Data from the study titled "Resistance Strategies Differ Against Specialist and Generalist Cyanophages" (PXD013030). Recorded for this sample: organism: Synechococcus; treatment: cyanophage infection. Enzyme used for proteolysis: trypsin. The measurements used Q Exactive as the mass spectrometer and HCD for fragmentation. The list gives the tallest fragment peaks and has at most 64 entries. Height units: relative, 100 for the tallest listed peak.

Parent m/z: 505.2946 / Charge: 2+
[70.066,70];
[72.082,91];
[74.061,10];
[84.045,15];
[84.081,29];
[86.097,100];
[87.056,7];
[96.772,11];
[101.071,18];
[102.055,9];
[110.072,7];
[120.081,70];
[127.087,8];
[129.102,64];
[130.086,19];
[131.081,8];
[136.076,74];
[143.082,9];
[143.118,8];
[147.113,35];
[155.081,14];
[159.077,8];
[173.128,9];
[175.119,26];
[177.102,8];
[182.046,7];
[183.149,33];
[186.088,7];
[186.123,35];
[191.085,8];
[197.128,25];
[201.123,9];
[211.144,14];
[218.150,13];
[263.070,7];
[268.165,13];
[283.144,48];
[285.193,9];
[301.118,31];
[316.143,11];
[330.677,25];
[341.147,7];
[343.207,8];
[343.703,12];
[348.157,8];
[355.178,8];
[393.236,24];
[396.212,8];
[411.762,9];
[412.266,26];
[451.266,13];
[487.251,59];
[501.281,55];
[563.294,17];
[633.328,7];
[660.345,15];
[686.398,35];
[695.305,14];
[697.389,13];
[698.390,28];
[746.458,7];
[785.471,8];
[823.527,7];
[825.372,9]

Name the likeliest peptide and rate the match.
[Gln->pyro-Glu]-QLVGKPWAK, 99%

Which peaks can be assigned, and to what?
147.113 (y1), 218.150 (y2), 501.281 (y4), 686.398 (y6), 343.703 (y6^2), 785.471 (y7), 393.236 (y7^2), 129.102 (y1-18), 130.086 (y1-17), 201.123 (y2-17), 84.045 (a1), 197.128 (a2), 285.193 (internal VGK), 355.178 (internal PWA), 70.066 (imm P), 72.082 (imm V), 84.081 (imm K-17), 86.097 (imm L/I), 101.071 (imm Q)

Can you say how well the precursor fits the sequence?
Expected m/z 505.2951; deviation -1.0 ppm.